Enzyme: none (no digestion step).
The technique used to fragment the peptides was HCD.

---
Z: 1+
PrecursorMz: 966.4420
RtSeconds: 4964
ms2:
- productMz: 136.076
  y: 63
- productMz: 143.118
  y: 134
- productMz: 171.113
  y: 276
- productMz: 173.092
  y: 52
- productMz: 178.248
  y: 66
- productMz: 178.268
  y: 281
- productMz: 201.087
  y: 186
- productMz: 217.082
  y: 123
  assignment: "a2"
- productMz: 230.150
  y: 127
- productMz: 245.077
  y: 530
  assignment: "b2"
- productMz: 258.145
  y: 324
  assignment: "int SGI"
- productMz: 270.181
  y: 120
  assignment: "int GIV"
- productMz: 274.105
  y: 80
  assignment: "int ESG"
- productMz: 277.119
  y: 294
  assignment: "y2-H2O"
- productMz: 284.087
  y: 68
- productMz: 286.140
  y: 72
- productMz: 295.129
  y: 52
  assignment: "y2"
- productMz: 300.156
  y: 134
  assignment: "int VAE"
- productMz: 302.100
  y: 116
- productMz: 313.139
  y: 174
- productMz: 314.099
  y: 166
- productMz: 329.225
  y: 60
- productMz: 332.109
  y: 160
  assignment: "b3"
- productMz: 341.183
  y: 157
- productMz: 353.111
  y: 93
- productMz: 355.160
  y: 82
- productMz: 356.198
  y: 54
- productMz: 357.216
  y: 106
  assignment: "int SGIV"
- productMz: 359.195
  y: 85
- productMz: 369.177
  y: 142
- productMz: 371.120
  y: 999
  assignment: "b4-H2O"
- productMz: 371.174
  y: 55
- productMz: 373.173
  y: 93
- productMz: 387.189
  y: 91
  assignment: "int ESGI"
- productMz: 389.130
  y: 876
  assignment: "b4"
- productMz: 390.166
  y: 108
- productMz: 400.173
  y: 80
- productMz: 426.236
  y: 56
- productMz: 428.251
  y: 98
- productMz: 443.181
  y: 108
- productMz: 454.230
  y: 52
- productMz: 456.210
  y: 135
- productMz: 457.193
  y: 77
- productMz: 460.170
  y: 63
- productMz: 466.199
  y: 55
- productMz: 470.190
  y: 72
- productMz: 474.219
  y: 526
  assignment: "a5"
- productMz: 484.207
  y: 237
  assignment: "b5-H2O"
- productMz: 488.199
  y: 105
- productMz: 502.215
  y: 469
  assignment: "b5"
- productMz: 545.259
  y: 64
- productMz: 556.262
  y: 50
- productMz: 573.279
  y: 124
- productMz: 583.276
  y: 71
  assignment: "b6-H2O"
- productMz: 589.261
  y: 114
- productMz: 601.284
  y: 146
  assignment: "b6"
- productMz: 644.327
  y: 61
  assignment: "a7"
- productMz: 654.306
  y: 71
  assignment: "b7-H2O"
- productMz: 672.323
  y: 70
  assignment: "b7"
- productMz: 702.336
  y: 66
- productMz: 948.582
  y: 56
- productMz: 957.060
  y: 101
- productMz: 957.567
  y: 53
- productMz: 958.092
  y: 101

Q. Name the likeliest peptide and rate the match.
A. DESGIVAEF
Assignment confidence: 99%

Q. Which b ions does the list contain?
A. b2, b3, b4, b5, b6 and b7.

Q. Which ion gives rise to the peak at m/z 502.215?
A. m/z: 502.215 | Ion: b5 | Description: the first 5 residues (DESGI), charge 1+